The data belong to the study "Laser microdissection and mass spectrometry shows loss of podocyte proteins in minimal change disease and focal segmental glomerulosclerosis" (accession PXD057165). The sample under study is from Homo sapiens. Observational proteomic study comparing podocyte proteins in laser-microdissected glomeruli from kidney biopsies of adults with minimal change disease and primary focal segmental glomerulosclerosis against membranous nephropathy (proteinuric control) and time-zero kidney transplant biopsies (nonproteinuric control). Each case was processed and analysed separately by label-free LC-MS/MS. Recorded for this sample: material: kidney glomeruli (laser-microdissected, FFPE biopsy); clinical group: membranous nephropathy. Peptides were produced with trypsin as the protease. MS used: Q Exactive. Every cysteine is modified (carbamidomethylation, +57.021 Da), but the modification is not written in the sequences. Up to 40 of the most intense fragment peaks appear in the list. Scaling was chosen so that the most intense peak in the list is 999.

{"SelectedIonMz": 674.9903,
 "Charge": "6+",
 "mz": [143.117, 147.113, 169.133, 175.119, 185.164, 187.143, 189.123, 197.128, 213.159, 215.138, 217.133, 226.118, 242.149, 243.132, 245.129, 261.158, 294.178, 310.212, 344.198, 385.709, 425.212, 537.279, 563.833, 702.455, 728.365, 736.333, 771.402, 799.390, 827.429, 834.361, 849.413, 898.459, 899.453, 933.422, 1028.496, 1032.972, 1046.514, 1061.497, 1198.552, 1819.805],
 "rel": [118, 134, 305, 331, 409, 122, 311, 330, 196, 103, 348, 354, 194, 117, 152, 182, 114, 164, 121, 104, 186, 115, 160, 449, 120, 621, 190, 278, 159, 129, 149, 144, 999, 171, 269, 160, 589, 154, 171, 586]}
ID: AHNQDLGLAGSCLPVFSTLPFAYCNIHQVCHYAQR
Chance of being right: 0.90
Alternatives: none found
Mods: only the fixed ones
Chemical formula: C178H266N52O51S3
Theoretical neutral mass: 4043.8982 Da
Precursor mass error: -0.0 ppm
Share of listed intensity explained: 37%
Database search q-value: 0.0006
Identified fragments:
m/z 175.119: y1
m/z 242.149: int. GLA
m/z 310.212: int. LPV
m/z 344.198: int. PVF
m/z 425.212: b8^2+
m/z 537.279: y4
m/z 736.333: b7
m/z 834.361: y6
m/z 849.413: b8
m/z 933.422: y7
m/z 1046.514: b11-H2O
m/z 1061.497: y8
m/z 1198.552: y9
m/z 1819.805: y14